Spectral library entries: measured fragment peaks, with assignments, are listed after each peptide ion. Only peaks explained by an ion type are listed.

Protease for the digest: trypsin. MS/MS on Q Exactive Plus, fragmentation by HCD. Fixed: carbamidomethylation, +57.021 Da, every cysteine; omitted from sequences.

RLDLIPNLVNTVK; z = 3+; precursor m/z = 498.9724
129.102[0.578] = y1-H2O;
130.085[0.263] = y1-NH3;
147.112[0.361] = y1;
184.107[0.061] = b3-H2O++;
246.178[0.060] = y2;
297.153[0.062] = internal VNT-H2O;
315.165[0.051] = internal VNT;
325.185[0.172] = internal IPN;
347.227[0.067] = y3;
368.189[0.053] = b3-NH3;
385.217[1.000] = b3;
424.254[0.057] = internal PNLV;
434.252[0.067] = y8-NH3++;
442.761[0.215] = y8++;
444.241[0.047] = y4-NH3;
461.269[0.197] = y4;
560.340[0.228] = y5;
583.390[0.344] = a5;
611.384[0.598] = b5;
639.344[0.048] = internal PNLVNT;
673.419[0.177] = y6;
770.438[0.066] = y7-NH3;
787.463[0.244] = y7;
822.474[0.115] = b7;
867.492[0.094] = y8-NH3;
884.514[0.268] = y8
ID confidence: 99%